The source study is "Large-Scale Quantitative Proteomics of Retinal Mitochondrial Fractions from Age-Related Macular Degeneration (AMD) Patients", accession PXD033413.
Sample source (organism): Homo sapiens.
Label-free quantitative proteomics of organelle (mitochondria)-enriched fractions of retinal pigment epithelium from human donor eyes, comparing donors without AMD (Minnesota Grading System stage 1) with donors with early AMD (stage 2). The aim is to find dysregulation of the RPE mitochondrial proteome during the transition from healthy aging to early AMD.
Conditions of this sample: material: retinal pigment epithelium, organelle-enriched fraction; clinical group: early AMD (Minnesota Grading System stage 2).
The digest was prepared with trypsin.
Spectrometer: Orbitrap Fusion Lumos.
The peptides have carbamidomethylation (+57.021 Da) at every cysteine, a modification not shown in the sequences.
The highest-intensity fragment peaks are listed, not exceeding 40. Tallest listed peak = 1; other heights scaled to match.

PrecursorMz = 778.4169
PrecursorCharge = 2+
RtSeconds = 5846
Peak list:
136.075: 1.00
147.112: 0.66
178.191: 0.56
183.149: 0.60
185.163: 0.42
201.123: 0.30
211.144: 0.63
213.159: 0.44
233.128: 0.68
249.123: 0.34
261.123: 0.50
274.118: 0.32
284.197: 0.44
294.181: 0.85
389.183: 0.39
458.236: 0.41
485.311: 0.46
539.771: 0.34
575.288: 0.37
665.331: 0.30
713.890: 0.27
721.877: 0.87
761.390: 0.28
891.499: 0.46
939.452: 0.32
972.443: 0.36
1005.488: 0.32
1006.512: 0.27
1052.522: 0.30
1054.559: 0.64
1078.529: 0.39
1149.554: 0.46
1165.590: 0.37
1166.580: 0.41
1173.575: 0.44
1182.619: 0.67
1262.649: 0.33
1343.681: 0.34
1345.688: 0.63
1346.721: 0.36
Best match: LPYQYLHYALFK [99%]
Mods: none
Calculated mass: 1554.8235 Da
Mass error: -2.7 ppm
Intensity explained: 62%
Bond coverage: 10 of 11
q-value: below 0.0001
Species: Homo sapiens
Order not shown by the fragments: L6-H7
Explained peaks: 136.075: Y immonium | 147.112: y1 | 183.149: a2 | 211.144: b2 | 233.128: PY-CO internal | 261.123: PY internal | 294.181: y2 | 458.236: b7^2 | 539.771: b8^2 | 575.288: b9^2 | 665.331: b5 | 721.877: y11^2 | 761.390: b6-NH3 | 891.499: y7 | 1054.559: y8 | 1078.529: b8 | 1149.554: b9 | 1165.590: y9-NH3 | 1182.619: y9 | 1262.649: b10 | 1345.688: y10